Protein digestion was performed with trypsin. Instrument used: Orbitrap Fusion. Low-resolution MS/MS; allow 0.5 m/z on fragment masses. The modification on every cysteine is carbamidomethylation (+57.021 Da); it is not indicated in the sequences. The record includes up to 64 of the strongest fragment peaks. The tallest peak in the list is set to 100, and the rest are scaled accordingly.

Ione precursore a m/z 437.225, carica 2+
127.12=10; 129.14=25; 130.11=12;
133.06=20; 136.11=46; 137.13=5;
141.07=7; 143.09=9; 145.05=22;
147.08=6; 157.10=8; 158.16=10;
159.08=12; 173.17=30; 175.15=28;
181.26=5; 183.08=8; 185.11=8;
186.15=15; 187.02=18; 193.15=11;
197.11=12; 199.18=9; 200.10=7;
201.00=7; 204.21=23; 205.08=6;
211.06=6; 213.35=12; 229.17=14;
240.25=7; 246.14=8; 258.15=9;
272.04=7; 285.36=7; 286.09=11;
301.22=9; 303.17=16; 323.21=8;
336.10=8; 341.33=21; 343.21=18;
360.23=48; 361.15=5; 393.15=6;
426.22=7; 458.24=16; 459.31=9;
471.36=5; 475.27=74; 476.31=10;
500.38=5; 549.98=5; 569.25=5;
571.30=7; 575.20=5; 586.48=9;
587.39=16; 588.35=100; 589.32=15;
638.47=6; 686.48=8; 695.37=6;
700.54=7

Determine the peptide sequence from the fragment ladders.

With m/z 437.225 and charge 2+, the precursor has a neutral mass of 872.435 Da.

Beginning at water plus a proton (19.018), read the y ions from the C-terminus:
y1 175.15: +156.13 = R
y2 246.14: +70.99 = A
y3 360.23: +114.09 = N
y4 475.27: +115.04 = D
y5 588.35: +113.08 = L/I
Difference between MH+ and the last y ion: 285.09 = a gap that could be E + R, or V + W

The b series is read from the N-terminus and starts from a proton (1.007):
b2 173.17: +172.16 = a gap that could be A + T, or D + G
b3 286.09: +112.92 = L/I

These steps get as far as [172.16]LLDNAR, leaving the gaps open. Read L as L or I.

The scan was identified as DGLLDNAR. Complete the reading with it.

- DG: calculated 172.048, observed 172.16
Total: 872.435 Da calculated, 872.435 Da from the precursor.

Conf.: almost certain, 99%
Peak identities:
y5: 588.35
y4: 475.27
y3: 360.23
b2: 173.17
y1: 175.15
a2: 145.05
y3-NH3: 343.21
y4-NH3: 458.24
y5 isotope: 589.32
y2-NH3 or y4-H2O++: 229.17
b3: 286.09
y1-NH3: 158.16
y4 isotope: 476.31
a3: 258.15
y1-H2O: 157.10
y2: 246.14
y5-NH3: 571.30
y3 isotope: 361.15